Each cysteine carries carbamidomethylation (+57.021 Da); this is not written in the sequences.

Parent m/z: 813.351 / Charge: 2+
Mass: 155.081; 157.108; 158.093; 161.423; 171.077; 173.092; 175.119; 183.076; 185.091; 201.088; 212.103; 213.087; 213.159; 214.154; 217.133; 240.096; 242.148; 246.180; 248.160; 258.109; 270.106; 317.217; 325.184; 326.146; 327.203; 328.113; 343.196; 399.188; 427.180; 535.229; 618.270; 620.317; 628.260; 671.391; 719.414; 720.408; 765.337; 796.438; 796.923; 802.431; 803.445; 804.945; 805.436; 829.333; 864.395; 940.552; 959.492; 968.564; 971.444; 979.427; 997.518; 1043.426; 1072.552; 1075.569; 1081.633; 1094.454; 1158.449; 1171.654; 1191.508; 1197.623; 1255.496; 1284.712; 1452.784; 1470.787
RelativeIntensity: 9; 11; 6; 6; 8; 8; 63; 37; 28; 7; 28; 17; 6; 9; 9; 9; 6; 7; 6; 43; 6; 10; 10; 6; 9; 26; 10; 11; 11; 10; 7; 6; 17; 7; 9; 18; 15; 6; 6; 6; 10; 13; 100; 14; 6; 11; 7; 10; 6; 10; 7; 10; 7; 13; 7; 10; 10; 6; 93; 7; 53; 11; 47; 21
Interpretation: EAGLPDDVFM(ox)ACER, 99%
PTMs: oxidation on M10
Bond coverage: 8 of 13
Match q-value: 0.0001
Protein: 2-dehydro-3-deoxyphosphooctonate aldolase (kdsA, Q1LPI7)
Protein's organism: Cupriavidus metallidurans
Neutral mass: 1624.687 Da
Residues whose order the peaks leave open: E1-A2, D7-V8, F9-M10, A11-E13
Annotated peaks: 1191.508 [y10-CH4SO]; 175.119 [y1]; 1255.496 [y10]; 258.109 [b3]; 183.076 [b2-H2O]; 328.113 [internal PDD]; 628.260 [y10(2+)]; 765.337 [y6-CH4SO]; 829.333 [y6]; 427.180 [internal PDDV]; 157.108 [y1-H2O]; 1158.449 [y9]; 979.427 [y8-CH4SO]; 535.229 [y4]; 1043.426 [y8]; 1094.454 [y9-CH4SO]; 240.096 [b3-H2O]; 173.092 [a2]; 201.088 [b2]; 618.270 [y5-CH4SO]; 158.093 [y1-NH3]; 242.148 [internal AGL]
Apparently also in the isolation window: RGELVLNSVLGQADR, 2+, precursor 813.95. Ions: 959.492 [y9]; 1081.633 [b10]; 1452.784 [b14]; 1470.787 [y14]

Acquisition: Material from Cupriavidus metallidurans CH34 was analysed. The protein sample was treated with trypsin for digestion. Instrument: Orbitrap Exploris 480 (fragmentation by HCD).